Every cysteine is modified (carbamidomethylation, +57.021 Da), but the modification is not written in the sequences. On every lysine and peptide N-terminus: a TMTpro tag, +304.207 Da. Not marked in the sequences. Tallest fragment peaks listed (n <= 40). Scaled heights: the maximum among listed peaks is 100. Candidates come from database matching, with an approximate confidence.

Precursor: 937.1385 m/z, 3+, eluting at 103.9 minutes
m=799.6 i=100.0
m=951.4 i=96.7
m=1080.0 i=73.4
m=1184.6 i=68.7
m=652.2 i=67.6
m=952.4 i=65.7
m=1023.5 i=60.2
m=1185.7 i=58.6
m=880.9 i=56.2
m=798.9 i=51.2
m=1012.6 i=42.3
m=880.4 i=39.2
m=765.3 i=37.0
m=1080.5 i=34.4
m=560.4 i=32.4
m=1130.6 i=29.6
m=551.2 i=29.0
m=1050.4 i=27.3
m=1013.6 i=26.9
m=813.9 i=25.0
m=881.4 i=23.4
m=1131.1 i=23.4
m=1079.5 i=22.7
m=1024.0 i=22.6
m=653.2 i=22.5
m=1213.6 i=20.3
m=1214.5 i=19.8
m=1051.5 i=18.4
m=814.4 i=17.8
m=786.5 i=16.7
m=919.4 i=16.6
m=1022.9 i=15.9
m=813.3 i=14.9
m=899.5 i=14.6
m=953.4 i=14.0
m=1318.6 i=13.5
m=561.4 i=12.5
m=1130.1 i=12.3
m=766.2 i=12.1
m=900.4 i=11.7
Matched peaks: {"551.2": "y4", "652.2": "y5", "765.3": "y6", "951.4": "y7", "1050.4": "y8", "1213.6": "y9", "813.9": "y13^2+", "560.4": "b3", "786.5": "b5", "1184.6": "b9", "798.9": "b13^2+", "880.9": "b14^2+", "1023.5": "b16^2+", "1080.0": "b17^2+", "1130.6": "b18^2+", "1318.6": "b21^2+", "899.5": "b6 or y15^2+", "1012.6": "b7 or y17^2+", "561.4": "b3 isotope", "653.2": "y5 isotope", "766.2": "y6 isotope", "952.4": "y7 isotope", "1051.5": "y8 isotope", "1185.7": "b9 isotope"}
Peptide: AALPELLGDPEDAYVWITCDTR - 0.99
Calculated mass: 2808.3965 Da; Precursor error: -1.0 ppm; Backbone bonds with an ion: 10 of 21; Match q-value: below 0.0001; Protein's organism: Streptomyces formicae; Precursor neutral mass: 2808.394 Da; Residues whose order the peaks leave open: A1-L3, P4-E5, L6-D9, P10-A13, C19-T21

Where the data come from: This sample is of Streptomyces formicae origin. The sample: material: whole-cell biomass; medium: SFM agar; time: 5 days growth. Proteolytic enzyme: trypsin. The instrument was Orbitrap Eclipse, and the fragmentation method was CID. Fragment tolerance: 0.5 m/z.